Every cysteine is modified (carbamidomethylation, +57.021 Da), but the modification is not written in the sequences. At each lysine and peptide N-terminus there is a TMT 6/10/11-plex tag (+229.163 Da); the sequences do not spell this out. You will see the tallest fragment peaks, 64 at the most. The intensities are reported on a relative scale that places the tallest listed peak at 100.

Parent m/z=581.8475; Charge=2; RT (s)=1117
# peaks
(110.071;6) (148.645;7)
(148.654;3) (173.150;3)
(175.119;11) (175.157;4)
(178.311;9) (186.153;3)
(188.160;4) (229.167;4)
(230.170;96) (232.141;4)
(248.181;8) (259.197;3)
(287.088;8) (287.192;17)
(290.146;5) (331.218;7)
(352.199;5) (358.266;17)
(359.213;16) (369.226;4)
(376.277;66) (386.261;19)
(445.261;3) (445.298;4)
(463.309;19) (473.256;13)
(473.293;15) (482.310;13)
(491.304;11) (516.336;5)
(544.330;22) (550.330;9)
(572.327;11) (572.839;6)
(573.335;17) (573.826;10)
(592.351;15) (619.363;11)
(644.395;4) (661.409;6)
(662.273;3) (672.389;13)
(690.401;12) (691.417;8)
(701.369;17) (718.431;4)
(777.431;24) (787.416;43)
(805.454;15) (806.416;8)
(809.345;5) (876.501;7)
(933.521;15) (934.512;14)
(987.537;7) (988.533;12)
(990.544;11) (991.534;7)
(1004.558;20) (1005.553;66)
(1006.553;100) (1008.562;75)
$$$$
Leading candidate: GVSAQDK (confidence 99%)
Modified residues: only the fixed ones
Calculated mass: 1161.6759 Da
Mass error: +3.9 ppm
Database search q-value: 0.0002
Order not fixed by the main ion series: none
What each peak is:
whole tag 230.170
a1 259.197
b1 287.192
a2 358.266
y1 376.277
b2 386.261
a3 445.298
b3 473.293
y2 491.304
a4 516.336
b4 544.330
prec-H2O²⁺ 572.839
prec-NH3²⁺ 573.335
y3 619.363
a5 644.395
b5 672.389
y4 690.401
y5 777.431
b6 787.416
y6 876.501

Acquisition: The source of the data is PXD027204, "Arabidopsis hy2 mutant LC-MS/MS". Sample species: Arabidopsis thaliana. Sample conditions: strain: Col-4; material: seedlings; genotype: wild type; medium: half-strength Murashige and Skoog, 1% sucrose, agar; fraction: 5. Protein cleavage by trypsin. Mass spectrometer: Orbitrap Fusion Lumos. Fragmentation method: HCD.